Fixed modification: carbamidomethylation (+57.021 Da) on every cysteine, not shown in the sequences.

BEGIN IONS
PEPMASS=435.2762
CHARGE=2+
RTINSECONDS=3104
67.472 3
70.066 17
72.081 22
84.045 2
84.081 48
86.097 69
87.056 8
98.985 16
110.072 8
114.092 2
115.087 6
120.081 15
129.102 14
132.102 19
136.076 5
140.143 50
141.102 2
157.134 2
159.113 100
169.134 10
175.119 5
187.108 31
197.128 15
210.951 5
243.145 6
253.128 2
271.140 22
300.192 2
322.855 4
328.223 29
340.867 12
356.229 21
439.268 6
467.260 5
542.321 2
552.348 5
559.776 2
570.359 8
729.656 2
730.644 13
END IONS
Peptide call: SVLK[GG]PVL
Assignment confidence: good, 95%
Alternative assignments: none found
Mods: a diglycine remnant of ubiquitin on K4
Chemical formula: C40H72N10O11
Calculated mass: 868.5382 Da
Mass error: -0.4 ppm
Matched intensity: 58%
Backbone bonds with an ion: 4 of 6
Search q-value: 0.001
Protein match: F-box only protein 30 (Fbxo30, Q8BJL1)
Location: 740-746
Taxon: Mus musculus
Peak identities:
mz,ion
159.113,a2
86.097,immonium L/I
187.108,b2
328.223,y3
72.081,immonium V
356.229,LK[GG] internal
132.102,y1
70.066,immonium P
197.128,PV internal
169.134,PV-CO internal
570.359,y4
439.268,K[GG]PV internal
552.348,y4-H2O
114.092,y1-H2O
300.192,b3

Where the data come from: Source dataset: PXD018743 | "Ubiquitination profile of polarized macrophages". The analysed material came from Mus musculus. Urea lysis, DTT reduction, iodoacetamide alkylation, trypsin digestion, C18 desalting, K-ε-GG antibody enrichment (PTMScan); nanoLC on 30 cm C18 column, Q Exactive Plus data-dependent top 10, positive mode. The sample: material: macrophages; treatment: lipopolysaccharide; extract: K-ε-GG ubiquitin remnant peptide enrichment. Proteins were proteolysed with trypsin. Peptides were fragmented with HCD.